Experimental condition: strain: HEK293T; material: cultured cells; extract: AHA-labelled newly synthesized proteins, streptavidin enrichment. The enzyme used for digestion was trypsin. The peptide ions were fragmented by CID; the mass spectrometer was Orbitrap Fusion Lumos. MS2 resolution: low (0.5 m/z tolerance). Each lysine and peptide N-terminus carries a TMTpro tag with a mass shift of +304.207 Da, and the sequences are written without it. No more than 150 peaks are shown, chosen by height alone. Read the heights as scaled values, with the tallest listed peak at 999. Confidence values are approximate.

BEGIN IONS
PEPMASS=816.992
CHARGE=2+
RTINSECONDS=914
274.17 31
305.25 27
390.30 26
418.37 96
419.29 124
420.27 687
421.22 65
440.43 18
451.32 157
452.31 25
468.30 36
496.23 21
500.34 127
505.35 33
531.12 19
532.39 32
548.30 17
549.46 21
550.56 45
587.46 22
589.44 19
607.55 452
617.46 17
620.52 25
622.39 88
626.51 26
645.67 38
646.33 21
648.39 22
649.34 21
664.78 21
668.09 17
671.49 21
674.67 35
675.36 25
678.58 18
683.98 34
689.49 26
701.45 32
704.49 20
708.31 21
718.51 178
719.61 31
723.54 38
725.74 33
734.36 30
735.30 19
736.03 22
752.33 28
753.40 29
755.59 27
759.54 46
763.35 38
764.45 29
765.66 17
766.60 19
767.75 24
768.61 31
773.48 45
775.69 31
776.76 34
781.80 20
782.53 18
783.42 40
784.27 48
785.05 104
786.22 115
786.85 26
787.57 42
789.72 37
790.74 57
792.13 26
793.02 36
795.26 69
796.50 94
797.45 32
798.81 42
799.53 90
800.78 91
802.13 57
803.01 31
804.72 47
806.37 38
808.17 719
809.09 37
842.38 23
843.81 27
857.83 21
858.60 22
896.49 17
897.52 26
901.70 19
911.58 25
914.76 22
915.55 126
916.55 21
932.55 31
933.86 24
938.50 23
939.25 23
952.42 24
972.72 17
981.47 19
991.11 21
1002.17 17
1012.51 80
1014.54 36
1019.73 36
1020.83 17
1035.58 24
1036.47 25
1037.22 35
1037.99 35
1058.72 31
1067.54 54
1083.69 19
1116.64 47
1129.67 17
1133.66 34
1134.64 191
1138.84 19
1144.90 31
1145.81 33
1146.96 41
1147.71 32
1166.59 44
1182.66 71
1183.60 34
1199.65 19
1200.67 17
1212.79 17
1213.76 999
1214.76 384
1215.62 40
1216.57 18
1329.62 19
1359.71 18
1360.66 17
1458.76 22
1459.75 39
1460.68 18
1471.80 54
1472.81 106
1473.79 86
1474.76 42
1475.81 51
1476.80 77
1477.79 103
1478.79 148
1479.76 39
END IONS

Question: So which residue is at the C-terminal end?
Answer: Lysine, symbol K.

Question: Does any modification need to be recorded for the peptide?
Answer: Negative.

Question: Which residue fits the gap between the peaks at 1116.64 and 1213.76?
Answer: The distance between the peaks is 97.12, which fits the residue mass of proline (P), 97.05.

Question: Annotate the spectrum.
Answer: b1 at 420.27, b1 iso1 at 421.22, y1 at 451.32, y1 iso1 at 452.31, y2-H2O at 532.39, y9++ at 607.55, y4 at 718.51, y4 iso1 at 719.61, b5-H2O at 796.50, b5-H2O iso1 at 797.45, prec-H2O++ at 808.17, b6-H2O at 897.52, b6 at 915.55, b6 iso1 at 916.55, y6 at 932.55, b7 at 1012.51, y7 at 1019.73, y7 iso1 at 1020.83, y8 at 1116.64, b9 at 1182.66, b9 iso1 at 1183.60, y9 at 1213.76, y9 iso1 at 1214.76

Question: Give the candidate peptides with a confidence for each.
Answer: DPPSITPAVK
Estimated probability: 99%